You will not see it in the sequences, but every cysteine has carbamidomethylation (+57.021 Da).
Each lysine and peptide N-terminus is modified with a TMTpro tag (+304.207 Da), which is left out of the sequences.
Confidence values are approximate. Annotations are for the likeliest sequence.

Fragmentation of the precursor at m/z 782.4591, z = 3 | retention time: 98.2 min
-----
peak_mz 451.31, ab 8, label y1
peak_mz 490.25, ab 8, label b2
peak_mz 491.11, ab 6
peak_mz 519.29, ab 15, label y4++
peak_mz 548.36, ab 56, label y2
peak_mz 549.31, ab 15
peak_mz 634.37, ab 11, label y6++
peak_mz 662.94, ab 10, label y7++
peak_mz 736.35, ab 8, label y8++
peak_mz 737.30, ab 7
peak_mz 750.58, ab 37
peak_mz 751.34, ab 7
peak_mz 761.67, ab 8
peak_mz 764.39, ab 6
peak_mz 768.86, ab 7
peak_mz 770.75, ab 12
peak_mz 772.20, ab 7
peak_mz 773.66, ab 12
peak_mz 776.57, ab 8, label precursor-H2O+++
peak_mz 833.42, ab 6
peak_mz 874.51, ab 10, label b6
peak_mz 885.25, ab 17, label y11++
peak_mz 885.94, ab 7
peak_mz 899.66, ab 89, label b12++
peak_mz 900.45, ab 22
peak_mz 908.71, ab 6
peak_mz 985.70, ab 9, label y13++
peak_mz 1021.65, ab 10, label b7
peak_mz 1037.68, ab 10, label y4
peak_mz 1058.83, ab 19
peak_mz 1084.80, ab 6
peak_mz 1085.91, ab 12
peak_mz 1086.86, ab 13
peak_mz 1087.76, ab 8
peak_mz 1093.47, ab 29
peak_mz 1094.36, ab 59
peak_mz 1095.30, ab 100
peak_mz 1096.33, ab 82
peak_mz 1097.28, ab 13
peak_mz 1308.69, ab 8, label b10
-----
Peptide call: ANSPSLFGTEGKPK - secure, 99%
Modifications: only the fixed ones; Monoisotopic mass: 2344.3572 Da; Explained intensity: 35%; Bonds covered: 9 of 13; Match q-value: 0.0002; Stretches of unproven order: P4-L6, T9-E10, G11-K12

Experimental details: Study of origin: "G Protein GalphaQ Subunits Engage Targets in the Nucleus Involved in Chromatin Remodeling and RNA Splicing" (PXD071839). The sample was sourced from Homo sapiens. The sample: strain: HEK293A; material: cells; extract: streptavidin pulldown of biotinylated proteins; multiplexed conditions: Galphaq(Q209L)-TurboID, Galphaq(wild type)-TurboID, TurboID-CaaX control. The protein sample was treated with trypsin for digestion. The instrument was Orbitrap Fusion, and the fragmentation method was CID. Fragment tolerance: 0.5 m/z.